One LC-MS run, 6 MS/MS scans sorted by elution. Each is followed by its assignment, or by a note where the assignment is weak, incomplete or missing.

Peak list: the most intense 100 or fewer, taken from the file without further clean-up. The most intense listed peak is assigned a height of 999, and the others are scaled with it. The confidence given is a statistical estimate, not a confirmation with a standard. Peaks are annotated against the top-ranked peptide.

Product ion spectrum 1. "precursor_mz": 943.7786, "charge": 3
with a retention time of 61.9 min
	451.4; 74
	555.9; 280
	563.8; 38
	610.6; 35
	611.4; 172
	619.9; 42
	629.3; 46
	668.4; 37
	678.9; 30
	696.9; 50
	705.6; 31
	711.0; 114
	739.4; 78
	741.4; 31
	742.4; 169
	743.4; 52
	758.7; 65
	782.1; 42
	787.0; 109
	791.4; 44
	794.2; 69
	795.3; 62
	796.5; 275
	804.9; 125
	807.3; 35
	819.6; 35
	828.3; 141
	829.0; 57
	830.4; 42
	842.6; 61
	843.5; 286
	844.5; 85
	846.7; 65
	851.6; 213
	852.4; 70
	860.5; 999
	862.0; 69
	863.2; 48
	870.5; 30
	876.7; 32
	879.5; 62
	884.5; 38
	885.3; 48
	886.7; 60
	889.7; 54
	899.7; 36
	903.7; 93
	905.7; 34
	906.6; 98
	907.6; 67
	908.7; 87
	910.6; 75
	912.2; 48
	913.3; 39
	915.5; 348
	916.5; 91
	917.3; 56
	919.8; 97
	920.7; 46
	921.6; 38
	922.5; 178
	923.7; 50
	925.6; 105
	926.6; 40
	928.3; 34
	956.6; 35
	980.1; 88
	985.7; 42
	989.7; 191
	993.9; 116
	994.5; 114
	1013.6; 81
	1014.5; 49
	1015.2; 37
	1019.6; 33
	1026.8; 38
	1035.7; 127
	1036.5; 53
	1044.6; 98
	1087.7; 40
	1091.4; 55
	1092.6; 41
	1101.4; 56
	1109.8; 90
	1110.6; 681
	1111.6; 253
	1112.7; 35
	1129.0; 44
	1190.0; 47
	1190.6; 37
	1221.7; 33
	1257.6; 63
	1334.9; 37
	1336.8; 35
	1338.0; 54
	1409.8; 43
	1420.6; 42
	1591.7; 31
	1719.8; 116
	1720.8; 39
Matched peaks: 451.4 y1 | 555.9 y7++ | 611.4 y2 | 629.3 b8++ | 711.0 b9++ | 739.4 b10++ | 742.4 y3 | 743.4 y3 13C | 787.0 y11++ | 796.5 b11++ | 807.3 b4 | 843.5 y4 | 844.5 y4 13C | 851.6 b12-H2O++ | 860.5 b12++ | 908.7 b13++ | 922.5 b5 | 923.7 b5 13C | 956.6 y5 | 993.9 b15++ | 1013.6 y6 | 1014.5 y6 13C | 1035.7 b16-H2O++ | 1044.6 b16++ | 1109.8 b17++ | 1110.6 y7 | 1111.6 y7 13C | 1129.0 y17++ | 1190.0 b18++ | 1257.6 b8 | 1409.8 y10 | 1420.6 b9 | 1591.7 b11 | 1719.8 b12 | 1720.8 b12 13C
Peptide candidates:
1. [TMTpro]-MHSM[Oxidation]N[Deamidated]GFMYGNQPGLTMC[Carbamidomethyl]K[TMTpro] - 0.90
2. [TMTpro]-M[Oxidation]HSMN[Deamidated]GFMYGNQPGLTMC[Carbamidomethyl]K[TMTpro] - 0.10
Mods: a TMTpro tag on the N-terminus, oxidation on M4, deamidation on N5, carbamidomethylation on C18 and a TMTpro tag on K19
Bonds covered: 14 of 18

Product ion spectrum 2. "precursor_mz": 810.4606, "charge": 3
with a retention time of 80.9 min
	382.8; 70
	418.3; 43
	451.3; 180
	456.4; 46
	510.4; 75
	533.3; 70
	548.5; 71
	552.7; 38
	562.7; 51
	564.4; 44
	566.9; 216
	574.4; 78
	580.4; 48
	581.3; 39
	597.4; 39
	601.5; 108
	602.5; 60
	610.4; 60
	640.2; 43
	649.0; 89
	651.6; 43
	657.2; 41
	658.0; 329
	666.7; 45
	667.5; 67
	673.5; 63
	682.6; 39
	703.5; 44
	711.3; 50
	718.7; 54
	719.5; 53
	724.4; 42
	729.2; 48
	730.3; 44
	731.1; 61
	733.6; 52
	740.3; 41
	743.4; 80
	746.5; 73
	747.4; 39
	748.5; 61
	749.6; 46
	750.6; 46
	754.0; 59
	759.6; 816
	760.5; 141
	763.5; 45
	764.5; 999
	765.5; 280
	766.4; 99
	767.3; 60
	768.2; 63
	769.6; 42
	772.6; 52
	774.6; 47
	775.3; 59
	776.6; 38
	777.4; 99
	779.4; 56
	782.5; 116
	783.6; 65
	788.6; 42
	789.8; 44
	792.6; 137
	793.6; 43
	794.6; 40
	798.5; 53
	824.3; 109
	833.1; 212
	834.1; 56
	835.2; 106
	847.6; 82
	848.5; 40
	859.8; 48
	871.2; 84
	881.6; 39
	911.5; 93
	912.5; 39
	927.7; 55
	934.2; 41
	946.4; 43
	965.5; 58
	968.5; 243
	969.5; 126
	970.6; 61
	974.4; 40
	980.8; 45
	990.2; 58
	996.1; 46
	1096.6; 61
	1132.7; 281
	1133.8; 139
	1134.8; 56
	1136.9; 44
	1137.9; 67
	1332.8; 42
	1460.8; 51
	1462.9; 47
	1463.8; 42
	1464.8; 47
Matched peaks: 451.3 y1 | 566.9 b9++ | 574.4 b3 | 580.4 y2 | 601.5 b10-H2O++ | 649.0 y9++ | 658.0 b11-H2O++ | 667.5 y3 | 746.5 y4-H2O | 747.4 y4-H2O 13C | 748.5 b5 | 759.6 b13++ | 764.5 y4 | 765.5 y4 13C | 782.5 y12-H2O++ | 824.3 b14-H2O++ | 833.1 b14++ | 847.6 b6 | 848.5 b6 13C | 911.5 y5 | 912.5 y5 13C | 968.5 y6 | 969.5 y6 13C | 1096.6 y7 | 1132.7 b9 | 1133.8 b9 13C | 1332.8 b11 | 1460.8 b12
Peptide candidates:
1. [TMTpro]-GVISSVDGISLQGFPSEK[TMTpro] picked at isotope +1 - 0.99
Mods: a TMTpro tag on the N-terminus and a TMTpro tag on K18
Bonds covered: 11 of 17
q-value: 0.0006

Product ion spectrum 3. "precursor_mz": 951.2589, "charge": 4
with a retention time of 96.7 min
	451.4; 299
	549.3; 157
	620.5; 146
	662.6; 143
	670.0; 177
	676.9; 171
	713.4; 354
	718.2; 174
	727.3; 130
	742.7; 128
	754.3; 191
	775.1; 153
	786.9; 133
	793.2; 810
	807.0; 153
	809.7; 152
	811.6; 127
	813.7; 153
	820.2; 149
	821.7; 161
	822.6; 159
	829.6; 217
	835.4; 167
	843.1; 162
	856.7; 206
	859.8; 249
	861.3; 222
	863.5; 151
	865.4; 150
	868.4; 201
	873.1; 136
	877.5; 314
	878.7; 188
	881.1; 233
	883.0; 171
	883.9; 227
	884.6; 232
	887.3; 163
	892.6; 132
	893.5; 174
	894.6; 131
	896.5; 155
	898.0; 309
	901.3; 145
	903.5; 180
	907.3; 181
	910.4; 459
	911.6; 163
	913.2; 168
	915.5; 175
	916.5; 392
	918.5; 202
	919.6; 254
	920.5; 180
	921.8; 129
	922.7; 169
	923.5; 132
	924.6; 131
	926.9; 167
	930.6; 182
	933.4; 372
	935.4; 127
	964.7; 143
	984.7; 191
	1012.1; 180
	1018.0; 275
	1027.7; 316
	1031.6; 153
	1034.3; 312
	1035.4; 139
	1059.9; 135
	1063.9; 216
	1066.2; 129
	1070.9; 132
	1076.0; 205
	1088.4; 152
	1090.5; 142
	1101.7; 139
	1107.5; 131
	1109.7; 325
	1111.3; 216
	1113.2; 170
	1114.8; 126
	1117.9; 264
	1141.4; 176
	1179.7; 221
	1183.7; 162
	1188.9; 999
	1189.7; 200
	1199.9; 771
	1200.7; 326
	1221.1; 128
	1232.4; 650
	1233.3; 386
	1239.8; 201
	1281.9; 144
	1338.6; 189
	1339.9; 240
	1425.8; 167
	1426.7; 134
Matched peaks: 451.4 y1 | 620.5 b3 | 793.2 y18+++ | 877.5 b5 | 878.7 b5 13C | 918.5 b14++ | 1018.0 b16++ | 1034.3 y15++ | 1107.5 b7-NH3 | 1183.7 b19++ | 1188.9 y18++ | 1232.4 y19++ | 1281.9 y20++ | 1338.6 b9 | 1425.8 b10 | 1426.7 b10 13C
Peptide candidates:
1. [TMTpro]-TLTQESC[Carbamidomethyl]DVSPVLTQAMEALQDRPVLYK[TMTpro] picked at isotope +1 - 0.99
Mods: a TMTpro tag on the N-terminus, carbamidomethylation on C7 and a TMTpro tag on K28
Bonds covered: 10 of 27
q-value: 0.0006

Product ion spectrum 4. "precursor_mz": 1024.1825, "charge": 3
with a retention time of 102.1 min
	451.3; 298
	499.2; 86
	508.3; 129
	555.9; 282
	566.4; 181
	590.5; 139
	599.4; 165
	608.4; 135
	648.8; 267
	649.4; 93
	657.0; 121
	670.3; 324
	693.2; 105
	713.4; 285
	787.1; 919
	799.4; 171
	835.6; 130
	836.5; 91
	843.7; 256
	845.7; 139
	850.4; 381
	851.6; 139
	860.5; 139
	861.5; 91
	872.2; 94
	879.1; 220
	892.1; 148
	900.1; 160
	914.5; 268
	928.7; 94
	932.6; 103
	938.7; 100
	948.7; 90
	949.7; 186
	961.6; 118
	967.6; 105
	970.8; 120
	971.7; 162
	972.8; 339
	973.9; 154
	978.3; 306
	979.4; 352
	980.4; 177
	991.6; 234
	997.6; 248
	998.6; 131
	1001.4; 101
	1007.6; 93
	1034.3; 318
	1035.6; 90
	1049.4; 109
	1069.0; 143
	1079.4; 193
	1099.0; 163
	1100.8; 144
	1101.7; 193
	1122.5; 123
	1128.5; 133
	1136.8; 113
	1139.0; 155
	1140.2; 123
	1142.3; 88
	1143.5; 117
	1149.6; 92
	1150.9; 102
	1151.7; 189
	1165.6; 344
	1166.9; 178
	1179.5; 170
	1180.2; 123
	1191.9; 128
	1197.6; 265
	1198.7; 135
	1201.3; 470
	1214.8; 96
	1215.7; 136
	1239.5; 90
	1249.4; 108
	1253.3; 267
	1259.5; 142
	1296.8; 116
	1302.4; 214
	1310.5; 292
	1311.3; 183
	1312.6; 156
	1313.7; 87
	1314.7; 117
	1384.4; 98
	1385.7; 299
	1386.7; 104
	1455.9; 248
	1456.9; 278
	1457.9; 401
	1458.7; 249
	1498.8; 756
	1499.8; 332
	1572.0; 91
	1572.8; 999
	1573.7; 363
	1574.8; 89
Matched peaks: 451.3 y1 | 566.4 y2 | 657.0 y7++ | 670.3 b3 | 713.4 y3 | 787.1 y9++ | 799.4 b4 | 843.7 y10++ | 850.4 y4 | 851.6 y4 13C | 879.1 y11++ | 914.5 b5 | 928.7 y12++ | 979.4 y5 | 980.4 y5 13C | 1128.5 b7 | 1136.8 y16++ | 1165.6 y6 | 1197.6 b8-H2O | 1198.7 b8-H2O 13C | 1201.3 y17++ | 1215.7 b8 | 1253.3 b18++ | 1302.4 y19++ | 1312.6 y7 | 1313.7 y7 13C | 1314.7 b9 | 1385.7 b10 | 1386.7 b10 13C | 1498.8 b11 | 1499.8 b11 13C | 1572.8 y9 | 1573.7 y9 13C
Peptide candidates:
1. [TMTpro]-YSN[Deamidated]EDTLSVALPYFWEHFDK[TMTpro] - 0.95
Mods: a TMTpro tag on the N-terminus, deamidation on N3 and a TMTpro tag on K20
Bonds covered: 16 of 19
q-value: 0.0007

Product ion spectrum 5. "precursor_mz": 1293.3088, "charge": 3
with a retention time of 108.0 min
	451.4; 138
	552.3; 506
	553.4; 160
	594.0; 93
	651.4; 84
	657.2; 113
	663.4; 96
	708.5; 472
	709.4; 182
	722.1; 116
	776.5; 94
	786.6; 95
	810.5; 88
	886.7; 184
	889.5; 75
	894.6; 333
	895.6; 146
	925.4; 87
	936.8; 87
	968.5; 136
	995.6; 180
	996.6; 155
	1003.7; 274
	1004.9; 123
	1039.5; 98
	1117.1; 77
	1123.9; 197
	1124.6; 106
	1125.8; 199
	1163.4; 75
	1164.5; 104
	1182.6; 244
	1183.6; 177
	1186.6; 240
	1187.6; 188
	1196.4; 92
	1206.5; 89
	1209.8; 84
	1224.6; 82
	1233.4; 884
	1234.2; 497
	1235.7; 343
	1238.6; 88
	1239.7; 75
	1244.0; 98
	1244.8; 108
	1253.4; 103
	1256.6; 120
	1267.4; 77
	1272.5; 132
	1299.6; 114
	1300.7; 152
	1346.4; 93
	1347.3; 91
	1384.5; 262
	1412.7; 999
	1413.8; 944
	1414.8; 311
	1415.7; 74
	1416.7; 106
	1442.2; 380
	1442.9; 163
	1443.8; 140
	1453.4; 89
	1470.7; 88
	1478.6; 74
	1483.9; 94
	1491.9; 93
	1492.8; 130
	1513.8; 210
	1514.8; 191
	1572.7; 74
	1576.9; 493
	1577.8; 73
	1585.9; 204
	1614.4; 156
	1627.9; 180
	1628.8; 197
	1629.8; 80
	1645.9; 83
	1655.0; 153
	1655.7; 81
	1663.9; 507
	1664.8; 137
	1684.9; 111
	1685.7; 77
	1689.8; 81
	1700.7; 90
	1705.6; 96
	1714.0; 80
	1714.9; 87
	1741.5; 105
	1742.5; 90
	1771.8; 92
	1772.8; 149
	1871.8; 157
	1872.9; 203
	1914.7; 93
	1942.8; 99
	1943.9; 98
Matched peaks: 451.4 y1 | 552.3 y2 | 553.4 y2 13C | 651.4 y3 | 663.4 b4 | 708.5 y4 | 709.4 y4 13C | 810.5 b5 | 894.6 y5 | 895.6 y5 13C | 925.4 b6 | 968.5 y14++ | 995.6 y6 | 1039.5 b7 | 1117.1 y17-H2O++ | 1124.6 y7 | 1186.6 b8 | 1187.6 b8 13C | 1224.6 y19-H2O++ | 1233.4 y19++ | 1299.6 b9 | 1412.7 b10 | 1413.8 b10 13C | 1442.2 b23++ | 1443.8 y10 | 1492.8 b24++ | 1513.8 b11 | 1514.8 b11 13C | 1572.7 y11 | 1576.9 b25-H2O++ | 1585.9 b25++ | 1614.4 b26++ | 1627.9 b12 | 1628.8 b12 13C | 1663.9 b27++ | 1772.8 y13 | 1871.8 b14 | 1872.9 b14 13C
Peptide candidates:
1. [TMTpro]-SGTIFDNFLITNDEAYAEEFGN[Deamidated]ETWGVTK[TMTpro] - 0.40
2. [TMTpro]-SGTIFDNFLITN[Deamidated]DEAYAEEFGNETWGVTK[TMTpro] - 0.30
3. [TMTpro]-SGTIFDN[Deamidated]FLITNDEAYAEEFGNETWGVTK[TMTpro] - 0.10

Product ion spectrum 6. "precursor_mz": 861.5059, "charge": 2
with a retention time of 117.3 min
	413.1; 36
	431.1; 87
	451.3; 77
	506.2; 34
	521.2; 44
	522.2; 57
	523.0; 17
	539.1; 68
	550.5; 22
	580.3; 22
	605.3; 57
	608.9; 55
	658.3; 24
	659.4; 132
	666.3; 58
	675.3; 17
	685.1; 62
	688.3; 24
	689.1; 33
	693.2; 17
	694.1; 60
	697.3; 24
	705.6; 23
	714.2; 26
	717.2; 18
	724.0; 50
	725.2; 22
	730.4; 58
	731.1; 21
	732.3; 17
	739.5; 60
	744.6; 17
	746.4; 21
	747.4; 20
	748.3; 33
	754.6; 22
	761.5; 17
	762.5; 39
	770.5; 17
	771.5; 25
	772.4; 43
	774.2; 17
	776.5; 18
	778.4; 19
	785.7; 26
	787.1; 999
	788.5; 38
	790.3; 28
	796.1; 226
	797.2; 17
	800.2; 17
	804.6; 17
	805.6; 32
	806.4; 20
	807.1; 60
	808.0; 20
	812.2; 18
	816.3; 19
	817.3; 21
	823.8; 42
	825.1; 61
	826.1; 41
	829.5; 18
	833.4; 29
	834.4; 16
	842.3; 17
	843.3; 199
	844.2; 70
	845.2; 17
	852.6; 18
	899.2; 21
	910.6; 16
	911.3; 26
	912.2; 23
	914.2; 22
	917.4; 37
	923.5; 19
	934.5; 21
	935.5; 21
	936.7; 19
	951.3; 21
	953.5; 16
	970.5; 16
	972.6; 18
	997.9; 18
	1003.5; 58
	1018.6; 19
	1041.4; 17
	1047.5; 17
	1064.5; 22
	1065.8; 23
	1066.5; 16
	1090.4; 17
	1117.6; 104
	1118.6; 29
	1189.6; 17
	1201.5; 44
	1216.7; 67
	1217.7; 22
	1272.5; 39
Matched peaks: 506.2 y4 | 605.3 y5 | 805.6 y7 | 806.4 y7 13C | 917.4 b6 | 1117.6 b8 | 1118.6 b8 13C | 1216.7 b9
Peptide candidates:
1. [TMTpro]-VTLADITVVC[Carbamidomethyl]TLL - 0.99
Mods: a TMTpro tag on the N-terminus and carbamidomethylation on C10
Bonds covered: 3 of 12
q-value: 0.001

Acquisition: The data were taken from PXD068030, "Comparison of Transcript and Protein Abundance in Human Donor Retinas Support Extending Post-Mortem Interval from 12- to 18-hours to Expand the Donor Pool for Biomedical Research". Sample from Homo sapiens. Digestion was done with trypsin. Instrument: Orbitrap Eclipse; fragmentation: CID. Fragments were measured at unit resolution, so match them within 0.5 m/z.